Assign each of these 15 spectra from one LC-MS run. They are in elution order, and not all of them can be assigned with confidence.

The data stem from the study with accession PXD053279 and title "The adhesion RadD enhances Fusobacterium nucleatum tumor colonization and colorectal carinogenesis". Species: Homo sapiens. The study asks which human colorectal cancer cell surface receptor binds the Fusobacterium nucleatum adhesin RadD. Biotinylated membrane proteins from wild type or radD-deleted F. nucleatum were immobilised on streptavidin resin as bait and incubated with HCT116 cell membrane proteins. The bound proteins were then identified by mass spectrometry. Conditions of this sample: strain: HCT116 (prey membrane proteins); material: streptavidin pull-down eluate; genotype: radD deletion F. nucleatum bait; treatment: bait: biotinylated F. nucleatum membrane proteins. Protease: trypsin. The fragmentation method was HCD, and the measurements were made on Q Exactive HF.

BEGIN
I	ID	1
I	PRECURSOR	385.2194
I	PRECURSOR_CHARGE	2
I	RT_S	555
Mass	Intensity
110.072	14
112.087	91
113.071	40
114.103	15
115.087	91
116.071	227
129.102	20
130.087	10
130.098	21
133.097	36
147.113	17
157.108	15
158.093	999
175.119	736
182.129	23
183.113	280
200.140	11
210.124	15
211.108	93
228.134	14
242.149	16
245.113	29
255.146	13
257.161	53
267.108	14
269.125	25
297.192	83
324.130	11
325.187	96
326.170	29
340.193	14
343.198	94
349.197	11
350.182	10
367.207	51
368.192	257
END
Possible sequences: unassigned

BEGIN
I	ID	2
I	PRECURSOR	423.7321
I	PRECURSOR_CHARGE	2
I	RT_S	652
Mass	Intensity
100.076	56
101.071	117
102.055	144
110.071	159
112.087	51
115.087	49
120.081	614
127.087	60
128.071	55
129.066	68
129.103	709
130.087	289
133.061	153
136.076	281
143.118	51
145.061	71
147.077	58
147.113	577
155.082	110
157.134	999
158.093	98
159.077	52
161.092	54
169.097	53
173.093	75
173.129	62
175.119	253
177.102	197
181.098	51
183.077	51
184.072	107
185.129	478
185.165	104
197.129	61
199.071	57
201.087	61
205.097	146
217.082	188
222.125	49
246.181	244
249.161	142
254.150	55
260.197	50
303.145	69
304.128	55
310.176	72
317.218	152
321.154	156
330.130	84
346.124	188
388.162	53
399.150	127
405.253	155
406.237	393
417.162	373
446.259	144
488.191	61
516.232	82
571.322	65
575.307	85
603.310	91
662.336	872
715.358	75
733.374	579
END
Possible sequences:
  LATDEGLK (prob. 0.95)
Matched intensity: 50%; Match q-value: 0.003; Protein match: SCAN domain-containing protein 3 (SCAND3, Q6R2W3); Residues: 1230-1237
Fragment annotation: {"immonium E": 102.055, "y1-H2O+": 129.103, "y1-NH3+": 130.087, "y1+": 147.113, "a2+": 157.134, "b2+": 185.129, "y2+": 260.197, "y3+": 317.218, "int TDE": 346.124, "int ATDE": 417.162, "y4+": 446.259, "y6+": 662.336, "y7-H2O+": 715.358, "y7+": 733.374}

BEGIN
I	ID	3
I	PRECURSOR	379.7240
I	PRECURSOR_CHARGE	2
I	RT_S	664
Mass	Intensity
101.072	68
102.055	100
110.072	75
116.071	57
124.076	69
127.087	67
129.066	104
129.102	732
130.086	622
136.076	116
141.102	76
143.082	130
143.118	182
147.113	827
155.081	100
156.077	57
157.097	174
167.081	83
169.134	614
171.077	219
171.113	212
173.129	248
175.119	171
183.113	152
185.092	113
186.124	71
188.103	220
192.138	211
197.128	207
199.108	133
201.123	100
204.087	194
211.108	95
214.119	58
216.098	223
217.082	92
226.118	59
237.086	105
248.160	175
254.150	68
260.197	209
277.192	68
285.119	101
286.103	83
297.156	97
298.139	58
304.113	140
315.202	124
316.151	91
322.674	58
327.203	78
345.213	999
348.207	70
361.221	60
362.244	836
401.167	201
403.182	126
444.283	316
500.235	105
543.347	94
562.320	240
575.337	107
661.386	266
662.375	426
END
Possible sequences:
  NTVVPTK (prob. 0.85)
Matched intensity: 36%
Fragment annotation: {"y1-H2O+": 129.102, "y1-NH3+": 130.086, "y1+": 147.113, "a2+": 188.103, "b2+": 216.098, "y2+": 248.160, "b3-H2O+": 297.156, "b3-NH3+": 298.139, "y3-H2O+": 327.203, "y3+": 345.213, "y4+": 444.283, "y5+": 543.347}

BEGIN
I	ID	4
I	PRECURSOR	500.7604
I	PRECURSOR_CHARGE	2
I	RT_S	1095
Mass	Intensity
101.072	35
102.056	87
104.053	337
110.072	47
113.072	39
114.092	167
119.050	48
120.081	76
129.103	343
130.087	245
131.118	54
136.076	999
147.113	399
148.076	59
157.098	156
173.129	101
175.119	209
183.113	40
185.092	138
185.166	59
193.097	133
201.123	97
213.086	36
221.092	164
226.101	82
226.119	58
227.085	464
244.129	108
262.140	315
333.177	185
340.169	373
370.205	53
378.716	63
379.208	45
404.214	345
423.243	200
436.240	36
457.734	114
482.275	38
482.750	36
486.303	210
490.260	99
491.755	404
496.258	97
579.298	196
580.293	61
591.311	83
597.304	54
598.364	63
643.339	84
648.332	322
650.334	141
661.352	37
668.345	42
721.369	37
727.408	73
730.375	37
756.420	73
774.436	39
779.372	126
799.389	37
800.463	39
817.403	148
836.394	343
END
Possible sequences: no confident match

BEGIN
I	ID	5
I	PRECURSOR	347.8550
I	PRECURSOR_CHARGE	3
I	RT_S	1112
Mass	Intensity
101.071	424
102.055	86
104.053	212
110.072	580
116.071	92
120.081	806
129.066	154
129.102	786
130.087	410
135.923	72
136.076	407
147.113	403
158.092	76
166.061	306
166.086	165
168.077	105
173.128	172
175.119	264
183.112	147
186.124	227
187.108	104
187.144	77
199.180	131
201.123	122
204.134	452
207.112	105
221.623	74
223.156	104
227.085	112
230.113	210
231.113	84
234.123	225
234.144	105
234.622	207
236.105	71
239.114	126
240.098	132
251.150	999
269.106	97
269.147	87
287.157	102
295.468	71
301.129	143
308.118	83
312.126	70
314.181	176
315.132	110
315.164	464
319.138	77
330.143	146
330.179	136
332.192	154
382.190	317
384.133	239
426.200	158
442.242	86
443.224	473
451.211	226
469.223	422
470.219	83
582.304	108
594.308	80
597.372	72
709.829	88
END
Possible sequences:
  LHMSLQQGK (prob. 0.98)
Matched intensity: 52%; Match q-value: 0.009; Protein match: BAR/IMD domain-containing adapter protein 2 (BAIAP2, Q9UQB8); Residues: 443-451
Fragment annotation: {"immonium Q": 101.071, "immonium M": 104.053, "immonium H": 110.072, "y1-H2O+": 129.102, "y1-NH3+": 130.087, "y1+": 147.113, "y2-H2O+": 186.124, "y2-NH3+": 187.108, "y2+": 204.134, "a2+": 223.156, "b2+": 251.150, "y3-H2O+": 314.181, "y3-NH3+": 315.164, "y3+": 332.192, "b3+": 382.190, "y4-H2O+": 442.242, "y4-NH3+": 443.224, "b4-H2O+": 451.211, "b4+": 469.223, "b5+": 582.304}

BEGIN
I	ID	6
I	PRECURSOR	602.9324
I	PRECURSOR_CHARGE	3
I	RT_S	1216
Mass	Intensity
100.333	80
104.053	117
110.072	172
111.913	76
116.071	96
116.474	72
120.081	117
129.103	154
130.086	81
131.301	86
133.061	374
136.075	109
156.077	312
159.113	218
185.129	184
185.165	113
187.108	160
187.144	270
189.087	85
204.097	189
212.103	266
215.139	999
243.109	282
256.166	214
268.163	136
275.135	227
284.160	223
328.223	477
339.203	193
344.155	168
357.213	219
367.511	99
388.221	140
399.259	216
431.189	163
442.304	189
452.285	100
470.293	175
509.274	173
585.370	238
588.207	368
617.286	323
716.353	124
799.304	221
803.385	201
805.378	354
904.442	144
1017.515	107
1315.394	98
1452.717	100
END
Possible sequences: unassigned

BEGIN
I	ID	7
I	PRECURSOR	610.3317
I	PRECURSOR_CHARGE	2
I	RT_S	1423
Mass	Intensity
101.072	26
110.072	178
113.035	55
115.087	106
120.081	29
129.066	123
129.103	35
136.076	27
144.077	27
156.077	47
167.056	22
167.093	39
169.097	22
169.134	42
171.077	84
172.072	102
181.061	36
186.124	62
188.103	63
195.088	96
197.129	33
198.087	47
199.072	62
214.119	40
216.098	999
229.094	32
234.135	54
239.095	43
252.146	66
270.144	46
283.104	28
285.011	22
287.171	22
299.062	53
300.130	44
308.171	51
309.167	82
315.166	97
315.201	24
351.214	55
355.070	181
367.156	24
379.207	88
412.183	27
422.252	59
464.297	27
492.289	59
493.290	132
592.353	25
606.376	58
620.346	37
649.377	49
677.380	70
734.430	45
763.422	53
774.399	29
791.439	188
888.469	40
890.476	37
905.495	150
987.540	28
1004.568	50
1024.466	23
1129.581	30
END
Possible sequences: unidentified

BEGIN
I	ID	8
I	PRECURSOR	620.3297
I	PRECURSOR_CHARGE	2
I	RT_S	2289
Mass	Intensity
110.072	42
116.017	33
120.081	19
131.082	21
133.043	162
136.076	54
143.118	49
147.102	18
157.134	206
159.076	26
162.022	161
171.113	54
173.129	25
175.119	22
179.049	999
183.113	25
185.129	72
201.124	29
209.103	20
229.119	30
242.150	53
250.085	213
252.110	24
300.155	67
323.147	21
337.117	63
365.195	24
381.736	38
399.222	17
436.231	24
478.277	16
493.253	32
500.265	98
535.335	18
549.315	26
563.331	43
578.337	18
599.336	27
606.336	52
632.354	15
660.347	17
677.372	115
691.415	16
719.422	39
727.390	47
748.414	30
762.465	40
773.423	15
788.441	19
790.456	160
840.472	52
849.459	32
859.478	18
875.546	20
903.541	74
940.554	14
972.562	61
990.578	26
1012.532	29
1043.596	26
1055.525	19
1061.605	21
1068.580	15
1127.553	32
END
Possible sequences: unknown
Some peaks fit a peptide that may have been co-isolated: VAEVLQVPPMR, charge 2, m/z 619.85; its peaks: b2+ 171.113, y1+ 175.119, b3+ 300.155, b4+ 399.222, y4+ 500.265, y5+ 599.336, y6+ 727.390, y7+ 840.472, y9+ 1068.580

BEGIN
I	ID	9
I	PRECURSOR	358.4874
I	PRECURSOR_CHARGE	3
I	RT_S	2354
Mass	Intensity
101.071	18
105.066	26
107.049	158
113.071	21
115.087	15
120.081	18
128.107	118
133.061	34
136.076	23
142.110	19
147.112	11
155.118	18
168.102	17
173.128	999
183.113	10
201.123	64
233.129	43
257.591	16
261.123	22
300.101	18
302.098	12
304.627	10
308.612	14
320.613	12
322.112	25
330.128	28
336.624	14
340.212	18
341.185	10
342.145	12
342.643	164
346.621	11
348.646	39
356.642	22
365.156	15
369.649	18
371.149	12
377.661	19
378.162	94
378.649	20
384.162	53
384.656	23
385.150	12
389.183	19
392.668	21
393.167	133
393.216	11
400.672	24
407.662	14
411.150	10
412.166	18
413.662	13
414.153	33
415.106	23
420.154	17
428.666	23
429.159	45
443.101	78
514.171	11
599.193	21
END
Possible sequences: unassigned

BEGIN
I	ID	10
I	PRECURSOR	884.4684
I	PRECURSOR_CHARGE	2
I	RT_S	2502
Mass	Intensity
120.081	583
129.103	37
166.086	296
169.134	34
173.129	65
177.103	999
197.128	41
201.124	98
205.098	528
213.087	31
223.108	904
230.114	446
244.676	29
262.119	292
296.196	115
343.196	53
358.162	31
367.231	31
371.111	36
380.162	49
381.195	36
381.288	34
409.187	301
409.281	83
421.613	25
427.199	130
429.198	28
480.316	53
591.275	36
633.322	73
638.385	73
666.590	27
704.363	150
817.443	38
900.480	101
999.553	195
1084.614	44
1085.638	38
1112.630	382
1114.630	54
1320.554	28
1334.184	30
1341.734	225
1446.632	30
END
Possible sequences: no confident match

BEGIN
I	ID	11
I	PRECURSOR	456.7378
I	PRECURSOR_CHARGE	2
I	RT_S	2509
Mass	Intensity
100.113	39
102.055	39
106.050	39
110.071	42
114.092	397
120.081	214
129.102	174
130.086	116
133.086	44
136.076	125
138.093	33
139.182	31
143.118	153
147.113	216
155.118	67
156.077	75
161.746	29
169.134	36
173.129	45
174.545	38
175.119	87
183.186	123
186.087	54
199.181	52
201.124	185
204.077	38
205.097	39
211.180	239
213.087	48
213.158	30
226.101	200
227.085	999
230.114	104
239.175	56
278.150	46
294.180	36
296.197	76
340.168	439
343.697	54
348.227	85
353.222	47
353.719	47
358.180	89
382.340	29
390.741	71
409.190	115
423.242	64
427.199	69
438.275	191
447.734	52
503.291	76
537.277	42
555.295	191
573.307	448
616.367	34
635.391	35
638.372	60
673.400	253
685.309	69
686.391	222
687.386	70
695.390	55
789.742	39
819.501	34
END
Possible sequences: not identified

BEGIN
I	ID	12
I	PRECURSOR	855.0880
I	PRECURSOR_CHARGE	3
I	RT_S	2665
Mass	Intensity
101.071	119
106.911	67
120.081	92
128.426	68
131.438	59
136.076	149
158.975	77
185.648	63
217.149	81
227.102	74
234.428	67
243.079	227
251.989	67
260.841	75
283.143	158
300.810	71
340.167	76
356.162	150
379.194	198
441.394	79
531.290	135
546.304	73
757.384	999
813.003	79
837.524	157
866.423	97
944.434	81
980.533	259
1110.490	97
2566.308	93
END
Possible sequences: no peptide assigned

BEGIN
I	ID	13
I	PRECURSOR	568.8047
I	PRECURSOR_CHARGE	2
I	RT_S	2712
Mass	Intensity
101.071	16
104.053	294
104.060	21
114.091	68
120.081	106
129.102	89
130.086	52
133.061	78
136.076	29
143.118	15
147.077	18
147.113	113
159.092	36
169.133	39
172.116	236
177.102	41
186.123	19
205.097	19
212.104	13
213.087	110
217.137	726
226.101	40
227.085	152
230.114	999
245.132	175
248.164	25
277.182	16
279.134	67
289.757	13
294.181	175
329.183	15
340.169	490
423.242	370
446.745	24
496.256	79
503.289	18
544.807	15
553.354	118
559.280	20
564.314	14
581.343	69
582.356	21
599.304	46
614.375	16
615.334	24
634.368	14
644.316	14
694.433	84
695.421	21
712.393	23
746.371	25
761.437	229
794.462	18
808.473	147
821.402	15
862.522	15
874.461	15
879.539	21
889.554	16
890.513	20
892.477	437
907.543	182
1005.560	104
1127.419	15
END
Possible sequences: unidentified

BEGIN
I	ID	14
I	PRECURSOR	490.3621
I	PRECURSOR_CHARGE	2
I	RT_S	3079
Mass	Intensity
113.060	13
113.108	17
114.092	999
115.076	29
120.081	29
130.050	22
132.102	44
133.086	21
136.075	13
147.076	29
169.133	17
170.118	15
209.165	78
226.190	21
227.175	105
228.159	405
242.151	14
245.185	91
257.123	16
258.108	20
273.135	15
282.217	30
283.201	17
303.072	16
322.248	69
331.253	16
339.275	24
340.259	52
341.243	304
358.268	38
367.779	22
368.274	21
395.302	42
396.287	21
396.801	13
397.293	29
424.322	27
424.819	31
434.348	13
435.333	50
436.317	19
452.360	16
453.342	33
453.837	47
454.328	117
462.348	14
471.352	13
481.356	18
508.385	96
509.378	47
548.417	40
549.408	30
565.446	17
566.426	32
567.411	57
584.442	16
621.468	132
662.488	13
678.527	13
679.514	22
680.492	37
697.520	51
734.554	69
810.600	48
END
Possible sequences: no confident match

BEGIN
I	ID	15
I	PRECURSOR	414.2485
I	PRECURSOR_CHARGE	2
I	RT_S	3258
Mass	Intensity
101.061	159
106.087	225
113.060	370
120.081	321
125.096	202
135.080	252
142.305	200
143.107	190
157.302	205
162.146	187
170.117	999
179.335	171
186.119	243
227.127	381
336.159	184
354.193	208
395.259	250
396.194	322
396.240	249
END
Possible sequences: unassigned